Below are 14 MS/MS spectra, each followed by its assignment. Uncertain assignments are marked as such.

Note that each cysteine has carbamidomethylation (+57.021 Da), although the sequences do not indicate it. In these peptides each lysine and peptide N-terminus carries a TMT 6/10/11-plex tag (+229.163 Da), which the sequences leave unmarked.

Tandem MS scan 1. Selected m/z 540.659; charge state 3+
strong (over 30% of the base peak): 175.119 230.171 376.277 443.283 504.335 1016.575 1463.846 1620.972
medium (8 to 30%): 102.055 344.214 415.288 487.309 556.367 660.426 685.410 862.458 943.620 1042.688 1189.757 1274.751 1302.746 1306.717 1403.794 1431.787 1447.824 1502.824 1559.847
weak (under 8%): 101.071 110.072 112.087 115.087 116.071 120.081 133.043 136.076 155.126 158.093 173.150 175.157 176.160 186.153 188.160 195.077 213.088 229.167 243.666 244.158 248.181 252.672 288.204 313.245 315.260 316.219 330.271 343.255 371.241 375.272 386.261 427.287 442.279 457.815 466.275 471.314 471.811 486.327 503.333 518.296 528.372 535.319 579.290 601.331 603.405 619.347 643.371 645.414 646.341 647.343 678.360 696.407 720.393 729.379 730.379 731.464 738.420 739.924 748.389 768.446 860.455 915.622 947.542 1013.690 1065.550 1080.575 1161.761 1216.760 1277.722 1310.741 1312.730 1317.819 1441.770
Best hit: LQNKVFQER (55%); or something unlisted (45%)
Annotated peaks: 101.071 is Imm-Q | 102.055 is Imm-E | 112.087 is Imm-R-17 | 120.081 is Imm-F | 158.093 is y1-17 | 175.119 is y1 | 230.171 is whole tag | 315.260 is a1 | 343.255 is b1 | 471.314 is b2 | 471.811 is b4(2+) | 579.290 is y4 | 678.360 is y5 | 1277.722 is y8

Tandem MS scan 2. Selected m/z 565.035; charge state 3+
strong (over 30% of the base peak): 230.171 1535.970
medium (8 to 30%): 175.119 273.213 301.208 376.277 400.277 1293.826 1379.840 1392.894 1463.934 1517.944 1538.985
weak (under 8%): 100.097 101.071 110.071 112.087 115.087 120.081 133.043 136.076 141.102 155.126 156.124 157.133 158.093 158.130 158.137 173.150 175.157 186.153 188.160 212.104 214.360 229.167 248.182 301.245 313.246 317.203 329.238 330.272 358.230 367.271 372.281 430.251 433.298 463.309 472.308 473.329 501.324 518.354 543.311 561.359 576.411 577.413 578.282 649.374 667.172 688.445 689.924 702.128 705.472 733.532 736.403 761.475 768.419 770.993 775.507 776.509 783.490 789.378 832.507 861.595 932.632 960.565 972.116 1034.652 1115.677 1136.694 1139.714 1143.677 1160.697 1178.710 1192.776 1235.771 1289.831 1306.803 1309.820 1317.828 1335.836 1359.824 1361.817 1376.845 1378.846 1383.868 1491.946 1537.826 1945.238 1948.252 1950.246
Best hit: no reliable match

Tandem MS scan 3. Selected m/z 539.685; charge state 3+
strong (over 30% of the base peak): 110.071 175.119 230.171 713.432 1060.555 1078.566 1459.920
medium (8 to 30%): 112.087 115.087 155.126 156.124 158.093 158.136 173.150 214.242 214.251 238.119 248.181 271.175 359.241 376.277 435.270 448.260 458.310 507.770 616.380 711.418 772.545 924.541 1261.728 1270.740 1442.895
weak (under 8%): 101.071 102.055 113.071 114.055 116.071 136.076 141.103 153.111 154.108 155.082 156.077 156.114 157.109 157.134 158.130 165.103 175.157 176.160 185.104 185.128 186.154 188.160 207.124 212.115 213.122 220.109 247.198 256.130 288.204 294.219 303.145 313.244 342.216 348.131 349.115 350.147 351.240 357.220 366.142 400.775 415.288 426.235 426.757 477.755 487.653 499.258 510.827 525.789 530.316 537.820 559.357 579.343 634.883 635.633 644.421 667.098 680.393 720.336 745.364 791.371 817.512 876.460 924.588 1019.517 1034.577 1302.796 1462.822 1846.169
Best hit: no reliable match

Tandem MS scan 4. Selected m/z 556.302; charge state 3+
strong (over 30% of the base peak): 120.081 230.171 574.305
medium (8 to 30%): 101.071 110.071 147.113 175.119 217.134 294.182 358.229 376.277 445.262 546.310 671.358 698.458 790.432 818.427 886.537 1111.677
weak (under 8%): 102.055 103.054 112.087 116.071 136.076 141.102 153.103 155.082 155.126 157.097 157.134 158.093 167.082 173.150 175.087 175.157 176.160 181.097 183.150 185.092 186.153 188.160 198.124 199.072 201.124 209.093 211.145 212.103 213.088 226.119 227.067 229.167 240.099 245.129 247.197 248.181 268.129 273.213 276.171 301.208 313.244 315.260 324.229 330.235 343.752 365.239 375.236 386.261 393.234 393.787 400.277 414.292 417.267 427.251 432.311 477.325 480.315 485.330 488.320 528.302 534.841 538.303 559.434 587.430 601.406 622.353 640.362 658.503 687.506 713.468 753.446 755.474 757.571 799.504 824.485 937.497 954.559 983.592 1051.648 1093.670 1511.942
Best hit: unidentified

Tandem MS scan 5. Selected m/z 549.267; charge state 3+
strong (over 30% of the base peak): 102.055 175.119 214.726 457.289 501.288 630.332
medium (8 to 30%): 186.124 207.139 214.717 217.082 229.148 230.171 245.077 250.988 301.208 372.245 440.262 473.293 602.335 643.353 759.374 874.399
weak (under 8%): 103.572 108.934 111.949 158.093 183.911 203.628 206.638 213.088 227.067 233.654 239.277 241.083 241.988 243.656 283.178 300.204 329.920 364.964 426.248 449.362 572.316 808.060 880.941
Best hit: no reliable match

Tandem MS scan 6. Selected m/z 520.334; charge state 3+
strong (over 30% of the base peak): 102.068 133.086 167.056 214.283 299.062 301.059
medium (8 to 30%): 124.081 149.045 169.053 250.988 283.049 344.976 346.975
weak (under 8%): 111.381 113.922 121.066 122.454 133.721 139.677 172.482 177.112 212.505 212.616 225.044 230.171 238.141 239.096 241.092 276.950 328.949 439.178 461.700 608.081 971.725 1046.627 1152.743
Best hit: no reliable match

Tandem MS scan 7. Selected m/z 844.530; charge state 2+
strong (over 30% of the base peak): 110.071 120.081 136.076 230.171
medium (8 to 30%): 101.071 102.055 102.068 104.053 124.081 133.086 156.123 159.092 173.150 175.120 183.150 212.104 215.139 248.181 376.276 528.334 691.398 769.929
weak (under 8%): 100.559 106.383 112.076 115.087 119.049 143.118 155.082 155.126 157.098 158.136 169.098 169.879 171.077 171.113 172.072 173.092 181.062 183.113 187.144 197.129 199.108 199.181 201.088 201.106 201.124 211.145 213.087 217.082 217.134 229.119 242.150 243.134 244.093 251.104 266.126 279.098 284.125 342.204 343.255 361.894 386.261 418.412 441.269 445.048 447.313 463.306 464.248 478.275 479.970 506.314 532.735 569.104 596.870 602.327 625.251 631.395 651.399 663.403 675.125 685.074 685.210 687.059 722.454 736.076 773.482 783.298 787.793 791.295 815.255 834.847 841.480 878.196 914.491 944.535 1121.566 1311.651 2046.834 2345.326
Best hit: unassigned

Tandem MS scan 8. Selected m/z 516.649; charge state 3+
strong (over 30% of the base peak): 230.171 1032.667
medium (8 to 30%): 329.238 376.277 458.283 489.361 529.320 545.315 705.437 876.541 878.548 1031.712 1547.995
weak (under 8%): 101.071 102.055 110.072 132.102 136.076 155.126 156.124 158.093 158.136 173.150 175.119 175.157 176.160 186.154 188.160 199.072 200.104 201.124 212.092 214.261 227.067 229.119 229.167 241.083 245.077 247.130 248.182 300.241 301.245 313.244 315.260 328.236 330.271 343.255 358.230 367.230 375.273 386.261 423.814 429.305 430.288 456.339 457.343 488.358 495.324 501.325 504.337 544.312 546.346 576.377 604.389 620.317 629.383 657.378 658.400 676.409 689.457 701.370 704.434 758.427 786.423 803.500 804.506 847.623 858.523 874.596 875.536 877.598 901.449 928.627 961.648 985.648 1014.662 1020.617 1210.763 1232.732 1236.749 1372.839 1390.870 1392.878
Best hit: LLKDGPQYR (75%); or something unlisted (25%)
Annotated peaks: 101.071 is Imm-Q | 136.076 is Imm-Y | 158.093 is y1-17 | 175.119 is y1 | 230.171 is whole tag | 315.260 is a1 | 343.255 is b1 | 456.339 is b2 | 620.317 is y5 | 928.627 is b4 | 985.648 is b5 | 1210.763 is b7

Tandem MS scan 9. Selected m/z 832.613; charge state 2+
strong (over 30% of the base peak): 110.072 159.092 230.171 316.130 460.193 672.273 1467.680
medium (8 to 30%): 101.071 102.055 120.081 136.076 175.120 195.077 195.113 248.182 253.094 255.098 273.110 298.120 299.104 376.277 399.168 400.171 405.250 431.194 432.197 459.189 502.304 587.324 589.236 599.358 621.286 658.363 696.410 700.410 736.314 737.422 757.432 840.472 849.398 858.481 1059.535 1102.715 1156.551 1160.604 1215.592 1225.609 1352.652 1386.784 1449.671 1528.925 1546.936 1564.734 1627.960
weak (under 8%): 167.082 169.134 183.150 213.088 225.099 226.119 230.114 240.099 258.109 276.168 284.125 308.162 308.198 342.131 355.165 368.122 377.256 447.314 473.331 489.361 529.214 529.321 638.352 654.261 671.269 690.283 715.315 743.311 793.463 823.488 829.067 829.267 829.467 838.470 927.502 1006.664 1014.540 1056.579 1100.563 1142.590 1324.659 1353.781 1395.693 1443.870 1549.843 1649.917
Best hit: no reliable match

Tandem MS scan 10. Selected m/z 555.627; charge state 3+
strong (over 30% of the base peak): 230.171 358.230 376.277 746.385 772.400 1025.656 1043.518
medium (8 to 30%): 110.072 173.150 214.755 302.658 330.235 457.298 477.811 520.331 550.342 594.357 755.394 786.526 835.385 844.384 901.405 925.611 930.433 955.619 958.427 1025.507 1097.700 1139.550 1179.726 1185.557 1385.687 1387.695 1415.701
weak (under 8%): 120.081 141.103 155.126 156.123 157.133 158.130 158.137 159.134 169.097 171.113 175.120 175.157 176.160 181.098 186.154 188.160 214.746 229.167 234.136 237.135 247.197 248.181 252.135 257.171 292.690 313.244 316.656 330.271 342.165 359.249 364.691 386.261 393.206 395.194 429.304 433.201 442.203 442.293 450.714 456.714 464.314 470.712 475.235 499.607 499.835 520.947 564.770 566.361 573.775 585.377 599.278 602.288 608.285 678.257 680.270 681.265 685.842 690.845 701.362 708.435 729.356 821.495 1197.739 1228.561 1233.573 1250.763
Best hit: not identified

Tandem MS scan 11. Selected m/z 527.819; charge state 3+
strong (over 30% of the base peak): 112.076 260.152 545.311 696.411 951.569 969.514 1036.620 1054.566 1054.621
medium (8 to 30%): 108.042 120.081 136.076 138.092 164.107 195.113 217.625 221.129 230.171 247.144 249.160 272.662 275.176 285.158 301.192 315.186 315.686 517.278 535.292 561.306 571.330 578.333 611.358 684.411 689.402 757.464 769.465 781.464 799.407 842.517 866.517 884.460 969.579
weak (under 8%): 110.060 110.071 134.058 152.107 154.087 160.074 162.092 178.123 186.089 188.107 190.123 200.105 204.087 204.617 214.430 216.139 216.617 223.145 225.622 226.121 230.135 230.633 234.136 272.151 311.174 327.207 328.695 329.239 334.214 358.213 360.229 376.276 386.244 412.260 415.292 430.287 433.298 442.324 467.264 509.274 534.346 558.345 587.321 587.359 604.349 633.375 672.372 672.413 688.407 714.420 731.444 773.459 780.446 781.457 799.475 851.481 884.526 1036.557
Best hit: unknown

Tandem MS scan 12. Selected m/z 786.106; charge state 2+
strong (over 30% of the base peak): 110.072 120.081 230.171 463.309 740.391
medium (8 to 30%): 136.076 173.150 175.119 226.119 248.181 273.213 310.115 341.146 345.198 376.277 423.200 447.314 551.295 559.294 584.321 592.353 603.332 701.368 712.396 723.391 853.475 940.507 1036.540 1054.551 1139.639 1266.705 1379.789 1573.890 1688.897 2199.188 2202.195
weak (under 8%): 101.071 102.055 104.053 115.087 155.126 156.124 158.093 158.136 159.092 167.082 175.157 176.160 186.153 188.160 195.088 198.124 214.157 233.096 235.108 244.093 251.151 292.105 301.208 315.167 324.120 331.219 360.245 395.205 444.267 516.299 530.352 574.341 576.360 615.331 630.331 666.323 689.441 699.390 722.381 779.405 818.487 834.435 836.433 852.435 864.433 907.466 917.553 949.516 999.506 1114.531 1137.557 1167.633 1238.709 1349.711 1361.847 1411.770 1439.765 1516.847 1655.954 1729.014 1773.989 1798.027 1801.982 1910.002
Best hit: no peptide assigned

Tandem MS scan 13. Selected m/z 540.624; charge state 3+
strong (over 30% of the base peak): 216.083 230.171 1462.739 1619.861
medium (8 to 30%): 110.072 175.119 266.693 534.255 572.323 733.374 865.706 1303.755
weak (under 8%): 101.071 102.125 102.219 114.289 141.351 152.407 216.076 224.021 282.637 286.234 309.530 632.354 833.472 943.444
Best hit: CSGPAEQEKR (75%); or something unlisted (25%)
Annotated peaks: 101.071 is Imm-Q | 175.119 is y1 | 230.171 is whole tag | 266.693 is y2(2+) | 534.255 is b3 | 572.323 is y8(2+) | 1619.861 is p

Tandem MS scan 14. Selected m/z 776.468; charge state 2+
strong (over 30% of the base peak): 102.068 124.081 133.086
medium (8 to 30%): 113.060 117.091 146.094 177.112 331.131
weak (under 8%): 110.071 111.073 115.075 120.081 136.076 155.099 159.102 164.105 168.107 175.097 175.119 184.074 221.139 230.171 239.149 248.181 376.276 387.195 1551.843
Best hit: no confident match

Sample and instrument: Taxonomy: Homo sapiens. Proteolysis: trypsin. Recorded on Q Exactive HF-X. The software merged each recognised isotope cluster into one peak at charge 1.